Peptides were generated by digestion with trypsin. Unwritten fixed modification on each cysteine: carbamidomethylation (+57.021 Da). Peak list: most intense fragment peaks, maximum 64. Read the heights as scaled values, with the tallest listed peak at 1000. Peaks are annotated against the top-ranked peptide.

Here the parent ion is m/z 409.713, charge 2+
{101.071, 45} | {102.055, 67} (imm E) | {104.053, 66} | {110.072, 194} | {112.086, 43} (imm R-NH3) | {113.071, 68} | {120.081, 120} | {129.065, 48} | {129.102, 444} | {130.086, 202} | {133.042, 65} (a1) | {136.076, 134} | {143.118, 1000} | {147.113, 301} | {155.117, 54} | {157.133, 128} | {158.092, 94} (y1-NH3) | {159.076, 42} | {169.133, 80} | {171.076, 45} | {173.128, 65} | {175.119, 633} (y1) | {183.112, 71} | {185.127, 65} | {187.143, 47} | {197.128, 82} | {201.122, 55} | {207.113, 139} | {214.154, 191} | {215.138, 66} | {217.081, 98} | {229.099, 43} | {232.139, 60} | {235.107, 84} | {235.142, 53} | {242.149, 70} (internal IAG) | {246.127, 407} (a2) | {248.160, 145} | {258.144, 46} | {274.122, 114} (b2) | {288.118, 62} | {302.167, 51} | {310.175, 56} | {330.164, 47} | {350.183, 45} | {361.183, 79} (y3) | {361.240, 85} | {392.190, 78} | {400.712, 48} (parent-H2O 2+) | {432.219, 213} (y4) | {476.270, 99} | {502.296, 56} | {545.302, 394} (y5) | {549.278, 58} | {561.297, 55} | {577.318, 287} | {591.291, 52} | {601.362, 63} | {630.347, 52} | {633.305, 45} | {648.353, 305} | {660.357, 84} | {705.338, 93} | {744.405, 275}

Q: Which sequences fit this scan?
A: {"CLIAGER": 0.95}

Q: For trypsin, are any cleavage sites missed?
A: No.

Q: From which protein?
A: Sodium/hydrogen exchanger 1 (Slc9a1, Q61165), residues 565 to 571.